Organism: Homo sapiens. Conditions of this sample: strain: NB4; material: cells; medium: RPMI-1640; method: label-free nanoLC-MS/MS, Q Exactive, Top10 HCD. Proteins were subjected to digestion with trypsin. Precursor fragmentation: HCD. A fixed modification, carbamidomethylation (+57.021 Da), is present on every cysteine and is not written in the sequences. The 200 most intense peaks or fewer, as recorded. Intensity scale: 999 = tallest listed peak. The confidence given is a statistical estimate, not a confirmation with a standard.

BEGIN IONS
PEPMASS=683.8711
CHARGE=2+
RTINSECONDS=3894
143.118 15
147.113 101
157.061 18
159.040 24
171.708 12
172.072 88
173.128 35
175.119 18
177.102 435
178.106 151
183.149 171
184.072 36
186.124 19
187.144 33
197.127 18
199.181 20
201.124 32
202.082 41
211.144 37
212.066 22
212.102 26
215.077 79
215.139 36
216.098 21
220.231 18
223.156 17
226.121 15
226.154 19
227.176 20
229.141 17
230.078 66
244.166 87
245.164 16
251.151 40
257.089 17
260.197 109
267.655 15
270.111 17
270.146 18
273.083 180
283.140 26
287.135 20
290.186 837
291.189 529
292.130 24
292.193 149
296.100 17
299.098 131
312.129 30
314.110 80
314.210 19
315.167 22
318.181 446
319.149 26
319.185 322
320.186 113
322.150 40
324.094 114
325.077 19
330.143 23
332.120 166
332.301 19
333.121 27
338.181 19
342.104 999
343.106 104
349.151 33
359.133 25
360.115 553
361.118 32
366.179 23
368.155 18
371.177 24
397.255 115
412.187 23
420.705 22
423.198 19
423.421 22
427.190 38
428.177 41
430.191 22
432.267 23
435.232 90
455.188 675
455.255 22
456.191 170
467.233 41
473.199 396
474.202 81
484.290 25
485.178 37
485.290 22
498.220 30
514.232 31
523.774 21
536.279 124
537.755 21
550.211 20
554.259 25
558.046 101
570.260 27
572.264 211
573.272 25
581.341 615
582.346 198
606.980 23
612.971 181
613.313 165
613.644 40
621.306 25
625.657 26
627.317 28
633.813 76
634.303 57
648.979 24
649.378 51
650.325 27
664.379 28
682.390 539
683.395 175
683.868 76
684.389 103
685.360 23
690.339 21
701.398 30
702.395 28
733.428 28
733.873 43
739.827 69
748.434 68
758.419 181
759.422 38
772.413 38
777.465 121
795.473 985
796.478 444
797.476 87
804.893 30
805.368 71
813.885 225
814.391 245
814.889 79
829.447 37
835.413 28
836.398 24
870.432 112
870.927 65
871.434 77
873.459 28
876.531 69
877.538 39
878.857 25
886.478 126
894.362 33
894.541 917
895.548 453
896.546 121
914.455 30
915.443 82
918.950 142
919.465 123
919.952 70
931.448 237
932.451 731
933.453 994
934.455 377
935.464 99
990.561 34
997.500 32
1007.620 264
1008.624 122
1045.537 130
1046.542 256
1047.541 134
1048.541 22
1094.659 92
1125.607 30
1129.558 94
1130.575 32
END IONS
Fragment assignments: 147.11 [y1], 260.20 [y2], 397.26 [y3], 484.29 [y4], 581.34 [y5], 795.47 [y7], 894.54 [y8], 1007.62 [y9], 1094.66 [y10], 159.04 [b1], 273.08 [b2], 360.12 [b3], 473.20 [b4], 572.26 [b5], 664.38 [y6-H2O], 777.47 [y7-H2O], 876.53 [y8-H2O], 342.10 [b3-H2O], 455.19 [b4-H2O], 554.26 [b5-H2O], 332.12 [a3], 683.87 [prec++], 173.13 [internal SL-CO], 184.07 [internal NS-H2O], 187.14 [internal LT-CO], 197.13 [internal LT-H2O], 201.12 [internal SL], 202.08 [internal NS], 215.14 [internal LT], 223.16 [internal HI-CO], 251.15 [internal HI], 314.21 [internal VLT], 315.17 [internal NSL], 322.15 [internal PSH], 338.18 [internal SHI], 423.20 [internal TPSH], 435.23 [internal PSHI], 333.12 [a3 M+1], 343.11 [b3-H2O M+1], 361.12 [b3 M+1], 456.19 [b4-H2O M+1], 474.20 [b4 M+1], 573.27 [b5 M+1], 582.35 [y5 M+1], 796.48 [y7 M+1], 797.48 [y7 M+2], 877.54 [y8-H2O M+1], 895.55 [y8 M+1], 896.55 [y8 M+2], 1008.62 [y9 M+1]
Likeliest peptide: [Carbamyl]-DNSLVLTPSHIK
Estimated probability: 0.99
Alternative assignments: none
Modifications: carbamylation on the N-terminus; Elemental formula: C59H99N17O20; Calculated mass: 1365.7252 Da; Bonds covered: 10 of 11; From protein: Cyclin-dependent kinase 7 (CDK7, P50613); Protein positions: 104-115; Protein's organism: Homo sapiens; Neutral mass: 1365.728 Da; Order not fixed by the main ion series: L6-T7